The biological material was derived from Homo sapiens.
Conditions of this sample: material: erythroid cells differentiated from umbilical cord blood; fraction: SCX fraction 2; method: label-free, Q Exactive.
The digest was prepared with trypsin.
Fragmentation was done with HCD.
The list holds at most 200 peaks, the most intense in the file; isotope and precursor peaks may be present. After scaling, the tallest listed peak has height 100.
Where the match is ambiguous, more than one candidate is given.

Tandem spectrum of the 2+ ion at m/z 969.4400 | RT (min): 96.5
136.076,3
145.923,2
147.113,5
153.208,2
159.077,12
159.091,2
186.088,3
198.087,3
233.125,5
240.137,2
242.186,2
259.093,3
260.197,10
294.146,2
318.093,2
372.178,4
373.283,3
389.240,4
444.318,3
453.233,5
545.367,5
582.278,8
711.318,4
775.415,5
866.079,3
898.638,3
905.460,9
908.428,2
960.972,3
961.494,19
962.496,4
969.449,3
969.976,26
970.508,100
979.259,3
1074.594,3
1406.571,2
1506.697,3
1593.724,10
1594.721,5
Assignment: GTGQSDDSDIWDDTALIK selected as M+1
Confidence: highly likely, 85%
Runners-up: anything else, less likely, 15%
Elemental formula: C81H125N21O34; Organism: Homo sapiens; Measured neutral mass: 1936.865 Da (M+1 peak); Order not fixed by the main ion series: G1-T2, G3-Q4, D6-D9
Assignments: 147.113 = y_1+ | 159.077 = b_2+ | 159.091 = W immonium | 186.088 = int GQ | 198.087 = b_3-H2O+ | 242.186 = y_2-H2O+ | 260.197 = y_2+ | 318.093 = int SDD | 373.283 = y_3+ | 444.318 = y_4+ | 545.367 = y_5+ | 775.415 = y_7+ | 961.494 = y_8+ | 962.496 = y_8+ 13C | 1074.594 = y_9+ | 1506.697 = y_13+ | 1593.724 = y_14+ | 1594.721 = y_14+ 13C